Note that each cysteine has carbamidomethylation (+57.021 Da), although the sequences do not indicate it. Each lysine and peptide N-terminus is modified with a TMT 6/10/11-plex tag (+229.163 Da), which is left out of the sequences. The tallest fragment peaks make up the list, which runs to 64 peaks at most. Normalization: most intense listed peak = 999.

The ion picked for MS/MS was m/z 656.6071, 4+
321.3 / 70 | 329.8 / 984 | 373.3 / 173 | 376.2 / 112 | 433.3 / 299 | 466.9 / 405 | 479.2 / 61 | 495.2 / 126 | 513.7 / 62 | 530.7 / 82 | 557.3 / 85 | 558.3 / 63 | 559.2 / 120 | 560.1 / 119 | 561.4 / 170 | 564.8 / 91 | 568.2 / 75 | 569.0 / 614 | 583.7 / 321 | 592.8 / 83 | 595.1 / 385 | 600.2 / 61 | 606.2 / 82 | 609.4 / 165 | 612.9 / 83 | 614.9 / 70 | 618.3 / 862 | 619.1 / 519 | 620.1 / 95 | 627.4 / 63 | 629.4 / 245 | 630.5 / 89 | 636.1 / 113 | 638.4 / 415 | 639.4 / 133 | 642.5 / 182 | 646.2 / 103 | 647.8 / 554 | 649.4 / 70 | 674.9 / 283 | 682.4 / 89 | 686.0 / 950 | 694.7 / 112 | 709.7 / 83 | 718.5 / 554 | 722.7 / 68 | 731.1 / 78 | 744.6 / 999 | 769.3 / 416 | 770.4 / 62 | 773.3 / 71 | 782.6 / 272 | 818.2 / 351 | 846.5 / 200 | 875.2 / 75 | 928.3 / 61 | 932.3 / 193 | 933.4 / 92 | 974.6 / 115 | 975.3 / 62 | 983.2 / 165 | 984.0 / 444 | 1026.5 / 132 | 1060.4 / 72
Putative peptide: TLDPLYQQSLVFDESPQGK
Match probability: 0.99
Could also be: none close
PTMs: only the fixed ones; Elemental formula: C113[13C]8H189N25[15N]2O37; Calculated monoisotopic mass: 2622.3947 Da; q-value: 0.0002; Protein's organism: Mus musculus; Precursor neutral mass: 2622.399 Da; Residues whose order the peaks leave open: T1-D3, P4-L5, D13-E14
Ions assigned:
321.3 / 70 <unassigned> | 329.8 / 984 <y4 2+> | 373.3 / 173 <y5 2+> | 376.2 / 112 <y1> | 433.3 / 299 <y2> | 466.9 / 405 <unassigned> | 479.2 / 61 <unassigned> | 495.2 / 126 <y7 2+> | 513.7 / 62 <unassigned> | 530.7 / 82 <unassigned> | 557.3 / 85 <unassigned> | 558.3 / 63 <unassigned> | 559.2 / 120 <b3> | 560.1 / 119 <unassigned> | 561.4 / 170 <y3> | 564.8 / 91 <unassigned> | 568.2 / 75 <unassigned> | 569.0 / 614 <y8 2+> | 583.7 / 321 <unassigned> | 592.8 / 83 <unassigned> | 595.1 / 385 <unassigned> | 600.2 / 61 <unassigned> | 606.2 / 82 <unassigned> | 609.4 / 165 <y9-H2O 2+> | 612.9 / 83 <unassigned> | 614.9 / 70 <unassigned> | 618.3 / 862 <y9 2+> | 619.1 / 519 <unassigned> | 620.1 / 95 <unassigned> | 627.4 / 63 <unassigned> | 629.4 / 245 <b9-H2O 2+> | 630.5 / 89 <unassigned> | 636.1 / 113 <unassigned> | 638.4 / 415 <b9 2+> | 639.4 / 133 <unassigned> | 642.5 / 182 <unassigned> | 646.2 / 103 <unassigned> | 647.8 / 554 <unassigned> | 649.4 / 70 <unassigned> | 674.9 / 283 <y10 2+> | 682.4 / 89 <unassigned> | 686.0 / 950 <b10-H2O 2+> | 694.7 / 112 <b10 2+> | 709.7 / 83 <unassigned> | 718.5 / 554 <y11 2+> | 722.7 / 68 <unassigned> | 731.1 / 78 <unassigned> | 744.6 / 999 <b11 2+> | 769.3 / 416 <b5> | 770.4 / 62 <b5 13C> | 773.3 / 71 <y12-H2O 2+> | 782.6 / 272 <y12 2+> | 818.2 / 351 <b12 2+> | 846.5 / 200 <y13 2+> | 875.2 / 75 <unassigned> | 928.3 / 61 <y14 2+> | 932.3 / 193 <b6> | 933.4 / 92 <b6 13C> | 974.6 / 115 <b15-H2O 2+> | 975.3 / 62 <unassigned> | 983.2 / 165 <unassigned> | 984.0 / 444 <unassigned> | 1026.5 / 132 <unassigned> | 1060.4 / 72 <b7>

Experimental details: The sample was sourced from Mus musculus. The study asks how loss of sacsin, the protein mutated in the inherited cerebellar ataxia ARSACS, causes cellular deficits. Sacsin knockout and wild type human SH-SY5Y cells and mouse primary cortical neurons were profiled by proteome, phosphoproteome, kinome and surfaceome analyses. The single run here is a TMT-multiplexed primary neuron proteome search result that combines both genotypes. Enzyme used for proteolysis: trypsin. Fragmentation by CID. Expect fragment mass errors of up to 0.5 m/z.